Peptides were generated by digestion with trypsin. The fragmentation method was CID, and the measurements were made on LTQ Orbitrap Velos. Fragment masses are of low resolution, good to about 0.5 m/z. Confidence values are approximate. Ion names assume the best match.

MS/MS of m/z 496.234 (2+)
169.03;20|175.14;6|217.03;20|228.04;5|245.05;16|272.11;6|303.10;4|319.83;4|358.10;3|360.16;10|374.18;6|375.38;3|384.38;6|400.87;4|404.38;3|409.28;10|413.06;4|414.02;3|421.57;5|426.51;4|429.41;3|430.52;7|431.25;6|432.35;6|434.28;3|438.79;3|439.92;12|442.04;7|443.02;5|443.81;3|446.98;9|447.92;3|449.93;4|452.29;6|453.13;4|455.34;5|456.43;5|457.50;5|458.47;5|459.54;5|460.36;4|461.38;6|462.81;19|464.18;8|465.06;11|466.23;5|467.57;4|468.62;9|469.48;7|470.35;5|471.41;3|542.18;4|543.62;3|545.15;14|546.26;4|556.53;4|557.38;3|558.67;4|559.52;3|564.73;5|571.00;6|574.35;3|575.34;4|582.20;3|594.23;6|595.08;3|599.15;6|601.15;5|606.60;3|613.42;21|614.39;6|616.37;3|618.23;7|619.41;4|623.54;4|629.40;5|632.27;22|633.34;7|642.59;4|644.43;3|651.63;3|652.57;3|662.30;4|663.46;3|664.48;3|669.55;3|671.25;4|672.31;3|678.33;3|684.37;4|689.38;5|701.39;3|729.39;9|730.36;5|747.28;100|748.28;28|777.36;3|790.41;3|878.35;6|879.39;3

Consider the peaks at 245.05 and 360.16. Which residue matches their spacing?
The gap amounts to 115.11; the matching residue is aspartate (D) at residue mass 115.03.

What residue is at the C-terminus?
Arginine (R).

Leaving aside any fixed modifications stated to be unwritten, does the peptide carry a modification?
Nope.

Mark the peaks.
175.14 -> y(1)+ +R | 303.10 -> y(2)+ +Q | 374.18 -> y(3)+ +A | 545.15 -> y(5)+ +GN | 632.27 -> y(6)+ +S | 747.28 -> y(7)+ +D | 878.35 -> y(8)+ +M | 439.92 -> y(8)++ | 245.05 -> b(2)+ +LM | 360.16 -> b(3)+ +D | 618.23 -> b(6)+ +SGN | 601.15 -> b(6)-NH3+ | 671.25 -> b(7)-H2O+ | 217.03 -> a(2)+ | 546.26 -> y(5)+ M+1 | 619.41 -> b(6)+ M+1 | 633.34 -> y(6)+ M+1 | 748.28 -> y(7)+ M+1 | 879.39 -> y(8)+ M+1

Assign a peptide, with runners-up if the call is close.
LMDSGNAQR
Confidence: 0.99
Not ruled out: none

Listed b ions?
b2, b3 and b6.

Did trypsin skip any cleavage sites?
None present.

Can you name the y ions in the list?
y1, y2, y3, y5, y6, y7 and y8.